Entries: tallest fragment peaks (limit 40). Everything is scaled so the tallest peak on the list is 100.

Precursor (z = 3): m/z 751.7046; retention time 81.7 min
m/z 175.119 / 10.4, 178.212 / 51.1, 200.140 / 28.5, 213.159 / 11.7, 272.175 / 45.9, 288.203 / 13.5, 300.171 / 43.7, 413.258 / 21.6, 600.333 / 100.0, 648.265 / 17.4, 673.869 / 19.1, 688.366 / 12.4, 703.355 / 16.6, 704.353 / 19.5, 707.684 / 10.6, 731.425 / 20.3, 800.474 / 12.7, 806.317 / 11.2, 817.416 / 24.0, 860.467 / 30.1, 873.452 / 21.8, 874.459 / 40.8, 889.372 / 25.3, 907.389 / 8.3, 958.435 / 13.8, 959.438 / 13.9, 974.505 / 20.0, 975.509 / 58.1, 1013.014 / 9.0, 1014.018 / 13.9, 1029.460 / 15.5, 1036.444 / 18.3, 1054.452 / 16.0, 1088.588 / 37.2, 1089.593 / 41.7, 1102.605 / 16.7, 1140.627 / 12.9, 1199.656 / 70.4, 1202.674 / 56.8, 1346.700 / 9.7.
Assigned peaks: y1+ (175.12); y9++ (600.33); b5+ (648.27); y10++ (673.87); y6+ (731.43); y7+ (860.47); b8-H2O+ (889.37); b8+ (907.39); b9-H2O+ (1036.44); b9+ (1054.45); y8+ (1102.61); y9+ (1199.66)
Possible sequences:
1. HTMMFSATFPK[+114.0429]EIQMLAR	90%
Mass error: +0.7 ppm; Explained intensity: 34%; Measured neutral mass: 2252.092 Da

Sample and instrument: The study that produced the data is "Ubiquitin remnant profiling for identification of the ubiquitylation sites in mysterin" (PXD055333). The sample was sourced from Homo sapiens. Experimental condition: strain: HEK293T; material: cells; genotype: mysterin RING finger and RZ finger mutant (H4014N/H4509A) overexpression; extract: K-ε-GG ubiquitin remnant peptide enrichment. Enzyme used for proteolysis: trypsin. The mass spectrometer used was Orbitrap Fusion Lumos, with HCD as the fragmentation method.